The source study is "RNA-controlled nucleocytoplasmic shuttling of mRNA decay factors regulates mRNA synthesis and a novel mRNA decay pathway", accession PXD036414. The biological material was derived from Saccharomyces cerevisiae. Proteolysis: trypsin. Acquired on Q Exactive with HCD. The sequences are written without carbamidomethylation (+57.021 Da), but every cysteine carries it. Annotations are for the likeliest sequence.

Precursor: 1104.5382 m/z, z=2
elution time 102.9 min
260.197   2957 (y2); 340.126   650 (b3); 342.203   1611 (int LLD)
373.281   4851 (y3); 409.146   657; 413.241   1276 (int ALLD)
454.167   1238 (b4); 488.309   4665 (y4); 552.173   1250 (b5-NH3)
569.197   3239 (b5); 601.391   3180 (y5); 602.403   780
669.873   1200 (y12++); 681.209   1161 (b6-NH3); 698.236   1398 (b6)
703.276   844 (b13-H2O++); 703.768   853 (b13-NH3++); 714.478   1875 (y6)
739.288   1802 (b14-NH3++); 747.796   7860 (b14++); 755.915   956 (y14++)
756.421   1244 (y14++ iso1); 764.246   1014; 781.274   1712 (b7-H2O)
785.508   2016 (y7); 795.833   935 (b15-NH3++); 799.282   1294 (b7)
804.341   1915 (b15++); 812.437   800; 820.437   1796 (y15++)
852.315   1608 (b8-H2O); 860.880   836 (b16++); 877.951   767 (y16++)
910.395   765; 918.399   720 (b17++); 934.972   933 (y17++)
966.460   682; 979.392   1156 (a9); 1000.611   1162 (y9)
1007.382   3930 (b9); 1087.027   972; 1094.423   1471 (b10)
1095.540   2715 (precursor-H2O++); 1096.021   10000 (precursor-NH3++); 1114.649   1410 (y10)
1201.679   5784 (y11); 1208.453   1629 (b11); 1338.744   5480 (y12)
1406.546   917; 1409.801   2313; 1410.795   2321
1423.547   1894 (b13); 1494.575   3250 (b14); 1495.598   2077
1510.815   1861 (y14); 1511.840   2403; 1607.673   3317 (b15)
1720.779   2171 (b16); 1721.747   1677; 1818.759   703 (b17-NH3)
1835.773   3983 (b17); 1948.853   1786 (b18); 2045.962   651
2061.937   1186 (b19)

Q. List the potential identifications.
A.
#1 (pyro)-QNNNDETAHSNSQALLDLLK (highly likely)

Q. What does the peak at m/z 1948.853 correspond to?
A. Ion b18 is the peak at m/z 1948.853: the first 18 residues (QNNNDETAHSNSQALLDL), charge 1+.

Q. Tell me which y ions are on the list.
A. y2, y3, y4, y5, y6, y7, y9, y10, y11, y12, y14, y15, y16 and y17.

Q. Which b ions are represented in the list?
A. b3, b4, b5, b6, b7, b9, b10, b11, b13, b14, b15, b16, b17, b18 and b19.